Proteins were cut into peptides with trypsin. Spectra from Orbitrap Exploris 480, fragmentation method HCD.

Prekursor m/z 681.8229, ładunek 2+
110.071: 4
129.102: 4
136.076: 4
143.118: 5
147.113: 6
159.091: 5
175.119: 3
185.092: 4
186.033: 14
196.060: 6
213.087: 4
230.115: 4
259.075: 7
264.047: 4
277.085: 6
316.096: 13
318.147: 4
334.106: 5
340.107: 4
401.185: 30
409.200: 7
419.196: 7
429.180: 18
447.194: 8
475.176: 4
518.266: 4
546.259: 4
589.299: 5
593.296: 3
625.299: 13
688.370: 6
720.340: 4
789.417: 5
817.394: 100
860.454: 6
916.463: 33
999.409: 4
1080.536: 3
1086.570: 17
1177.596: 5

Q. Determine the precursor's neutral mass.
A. Take the m/z, subtract 1.00728, multiply what remains by 2, and you get 1361.631 Da.

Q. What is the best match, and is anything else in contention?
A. EM[Oxidation]GIVPSWGGASR
Probability: 90%
Alternatives: -

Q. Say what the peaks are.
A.
m/z 817.394: y8
m/z 916.463: y9
m/z 429.180: b4-H2O
m/z 1086.570: y11
m/z 316.096: b3-H2O
m/z 625.299: b6-H2O
m/z 447.194: b4
m/z 259.075: b2-H2O
m/z 419.196: a4
m/z 409.200: y8^2
m/z 277.085: b2
m/z 334.106: b3
m/z 159.091: imm(W)
m/z 185.092: int PS
m/z 546.259: b5
m/z 518.266: a5
m/z 213.087: b2-CH4SO
m/z 318.147: int M[Oxidation]GI
m/z 720.340: y7
m/z 175.119: y1

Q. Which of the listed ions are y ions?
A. y1, y7, y8, y9 and y11.